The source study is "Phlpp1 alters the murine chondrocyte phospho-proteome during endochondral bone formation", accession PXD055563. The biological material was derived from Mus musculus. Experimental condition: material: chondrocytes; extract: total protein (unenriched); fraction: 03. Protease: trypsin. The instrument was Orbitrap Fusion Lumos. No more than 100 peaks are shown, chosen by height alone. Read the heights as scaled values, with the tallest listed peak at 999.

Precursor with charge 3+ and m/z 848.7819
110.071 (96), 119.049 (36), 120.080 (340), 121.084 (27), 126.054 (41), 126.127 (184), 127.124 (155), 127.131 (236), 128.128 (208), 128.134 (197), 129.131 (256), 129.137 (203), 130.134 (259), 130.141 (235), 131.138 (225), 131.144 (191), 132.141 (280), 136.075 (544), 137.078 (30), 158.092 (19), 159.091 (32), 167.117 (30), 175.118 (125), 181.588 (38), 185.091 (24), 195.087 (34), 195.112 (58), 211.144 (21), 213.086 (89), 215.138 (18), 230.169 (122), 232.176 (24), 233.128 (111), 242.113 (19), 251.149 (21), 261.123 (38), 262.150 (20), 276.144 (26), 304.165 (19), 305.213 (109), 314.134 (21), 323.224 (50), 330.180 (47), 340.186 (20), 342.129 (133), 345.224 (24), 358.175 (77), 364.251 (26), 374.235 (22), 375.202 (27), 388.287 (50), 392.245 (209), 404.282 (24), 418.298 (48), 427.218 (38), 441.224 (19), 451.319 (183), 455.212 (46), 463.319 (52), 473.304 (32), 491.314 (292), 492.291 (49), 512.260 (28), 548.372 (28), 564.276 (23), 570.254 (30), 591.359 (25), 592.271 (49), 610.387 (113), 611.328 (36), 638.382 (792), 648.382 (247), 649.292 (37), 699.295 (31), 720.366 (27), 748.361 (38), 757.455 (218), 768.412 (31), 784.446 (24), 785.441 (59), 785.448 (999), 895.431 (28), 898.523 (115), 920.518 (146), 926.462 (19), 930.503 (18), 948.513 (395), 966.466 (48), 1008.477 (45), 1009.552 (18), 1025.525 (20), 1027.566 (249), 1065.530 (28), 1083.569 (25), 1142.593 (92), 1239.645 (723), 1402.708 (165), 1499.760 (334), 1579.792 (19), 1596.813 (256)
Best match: (+304.21)-SVFFYPPYPDEIHGVFAVR
Confidence: very high
Modified residues: a TMTpro tag on the N-terminus | Molecular formula: C118[13C]7H175N25[15N]2O30 | Theoretical neutral mass: 2543.3174 Da | Matched intensity: 89% | Organism: Mus musculus | Precursor neutral mass: 2543.324 Da | Residues the ladder does not order: A17-V18
What each peak is: imm H (110.07); imm F (120.08); imm F isotope (121.08); reporter ion (126.13); reporter ion (127.12); reporter ion (127.13); reporter ion (128.13); reporter ion (128.13); reporter ion (129.13); reporter ion (129.14); reporter ion (130.13); reporter ion (130.14); reporter ion (131.14); reporter ion (131.14); reporter ion (132.14); imm Y (136.08); imm Y isotope (137.08); y1-NH3 (158.09); int(PP-CO) (167.12); y1 (175.12); int(PD-CO) (185.09); int(HG) (195.09); int(PP) (195.11); int(PD) (213.09); int(YP-CO) (233.13); int(IH) (251.15); int(YP) (261.12); int(GVF) (304.17); whole tag (305.21); int(PDE) (342.13); y3 (345.22); int(YPP) (358.18); a1 (364.25); int(GVFA) (375.20); b1 (392.25); int(HGVF) (441.22); int(PDEI) (455.21); a2 (463.32); b2-H2O (473.30); b2 (491.31); y4 (492.29); int(PPYPD) (570.25); y5 (591.36); int(PDEIH) (592.27); a3 (610.39); b3 (638.38); y6 (648.38); int(PDEIHG) (649.29); int(PPYPDE) (699.30); a4 (757.46); y7-NH3 (768.41); y7 (785.44); b4 (785.45); y8 (898.52); a5 (920.52); b5-H2O (930.50); b5 (948.51); y9-H2O (1009.55); y9 (1027.57); y10 (1142.59); y11 (1239.65); y12 (1402.71); y13 (1499.76); y14-NH3 (1579.79); y14 (1596.81)